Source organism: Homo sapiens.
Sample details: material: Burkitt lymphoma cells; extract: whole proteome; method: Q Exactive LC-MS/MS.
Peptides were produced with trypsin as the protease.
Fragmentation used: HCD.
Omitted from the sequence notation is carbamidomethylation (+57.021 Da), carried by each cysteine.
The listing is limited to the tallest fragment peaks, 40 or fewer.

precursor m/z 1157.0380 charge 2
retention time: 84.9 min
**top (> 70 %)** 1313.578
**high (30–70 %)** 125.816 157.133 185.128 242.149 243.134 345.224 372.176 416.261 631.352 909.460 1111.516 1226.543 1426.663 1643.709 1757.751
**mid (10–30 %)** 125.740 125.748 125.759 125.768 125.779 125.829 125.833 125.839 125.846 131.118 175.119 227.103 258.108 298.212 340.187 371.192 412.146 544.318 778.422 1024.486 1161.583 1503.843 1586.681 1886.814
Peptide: AILQENGCLSDSDMFSQAGLR isolated at M+1 [fairly confident, 90%]
Molecular formula: C95H154N28O35S2
Calculated mass: 2311.0573 Da
Intensity explained: 69%
From protein: Leucine-rich PPR motif-containing protein, mitochondrial (LRPPRC, P42704)
Protein positions: 493-513
Taxon: Homo sapiens
Annotation:
mz,ion
157.133,a2
175.119,y1
185.128,b2
242.149,internal LQ
258.108,internal QE
298.212,b3
345.224,y3
371.192,internal LQE
416.261,y4
544.318,y5
631.352,y6
778.422,y7
909.460,y8
1024.486,y9
1111.516,y10
1226.543,y11
1313.578,y12
1426.663,y13
1586.681,y14
1643.709,y15
1757.751,y16
1886.814,y17